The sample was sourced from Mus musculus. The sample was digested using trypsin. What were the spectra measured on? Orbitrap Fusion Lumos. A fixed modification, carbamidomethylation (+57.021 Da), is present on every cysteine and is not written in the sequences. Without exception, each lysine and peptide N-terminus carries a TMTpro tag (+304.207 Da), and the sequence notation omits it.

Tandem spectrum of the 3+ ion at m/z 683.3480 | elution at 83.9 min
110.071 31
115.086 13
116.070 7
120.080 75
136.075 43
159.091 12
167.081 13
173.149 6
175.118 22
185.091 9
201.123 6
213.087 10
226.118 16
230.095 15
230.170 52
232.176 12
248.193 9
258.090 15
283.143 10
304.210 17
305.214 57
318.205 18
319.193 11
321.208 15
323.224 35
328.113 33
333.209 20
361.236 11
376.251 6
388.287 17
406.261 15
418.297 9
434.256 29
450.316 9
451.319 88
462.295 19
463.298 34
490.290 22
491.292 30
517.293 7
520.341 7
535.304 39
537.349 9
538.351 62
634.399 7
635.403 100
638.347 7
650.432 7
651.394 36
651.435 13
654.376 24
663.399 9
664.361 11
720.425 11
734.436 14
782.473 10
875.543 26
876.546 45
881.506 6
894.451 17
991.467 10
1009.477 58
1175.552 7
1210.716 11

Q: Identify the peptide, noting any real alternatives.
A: ETFPDDPCFPSK
Assignment confidence: 99%

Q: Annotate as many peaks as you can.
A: y3 = 635.403, y1 = 451.319, imm. F = 120.080, y2 = 538.351, b6 = 1009.477, tag ion = 305.214, b2 = 535.304, PDD internal = 328.113, b1 = 434.256, a3 = 654.376, y3++ = 318.205, b5 = 894.451, a1 = 406.261, b3-H2O = 664.361, b6-H2O = 991.467, y4 = 782.473, b2-H2O = 517.293, y2-H2O = 520.341

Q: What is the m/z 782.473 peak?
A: The peak at m/z 782.473 is y4: the last 4 residues (FPSK), charge 1+.

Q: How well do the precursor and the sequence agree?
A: The theoretical m/z is 683.3479, which gives an error of +0.2 ppm.

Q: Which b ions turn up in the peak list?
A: b1, b2, b5 and b6.

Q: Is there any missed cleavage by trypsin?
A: Count: 0.